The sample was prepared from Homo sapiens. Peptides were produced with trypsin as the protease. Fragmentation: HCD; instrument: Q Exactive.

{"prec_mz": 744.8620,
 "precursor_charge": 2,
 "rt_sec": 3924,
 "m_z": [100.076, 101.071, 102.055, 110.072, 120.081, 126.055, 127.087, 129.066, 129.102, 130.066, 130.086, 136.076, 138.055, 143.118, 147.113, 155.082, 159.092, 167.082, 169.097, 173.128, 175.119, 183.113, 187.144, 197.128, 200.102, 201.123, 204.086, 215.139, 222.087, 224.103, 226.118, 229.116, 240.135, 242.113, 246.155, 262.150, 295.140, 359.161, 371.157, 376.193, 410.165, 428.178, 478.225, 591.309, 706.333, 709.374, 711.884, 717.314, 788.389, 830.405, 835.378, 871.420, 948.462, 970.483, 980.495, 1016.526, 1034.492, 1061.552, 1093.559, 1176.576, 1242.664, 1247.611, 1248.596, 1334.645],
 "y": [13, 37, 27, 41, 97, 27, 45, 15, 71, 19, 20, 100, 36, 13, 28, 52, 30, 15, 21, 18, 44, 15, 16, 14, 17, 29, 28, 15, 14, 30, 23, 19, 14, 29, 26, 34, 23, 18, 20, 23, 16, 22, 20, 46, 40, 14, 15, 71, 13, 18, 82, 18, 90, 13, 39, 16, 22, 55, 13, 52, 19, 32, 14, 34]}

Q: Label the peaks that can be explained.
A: 175.119 = y1; 262.150 = y2; 478.225 = y4; 591.309 = y5; 706.333 = y6; 835.378 = y7; 948.462 = y8; 1061.552 = y9; 1176.576 = y10; 1247.611 = y11; 1334.645 = y12; 155.082 = b2; 242.113 = b3; 428.178 = b5; 224.103 = b3-H2O; 295.140 = b4-H2O; 410.165 = b5-H2O; 127.087 = a2; 371.157 = int. PSAD; 102.055 = imm E

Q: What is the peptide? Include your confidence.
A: GPSADLLEDLSESR, almost certain

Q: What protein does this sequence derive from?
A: Transcription factor GATA-6 (GATA6, Q92908), residues 375 to 388.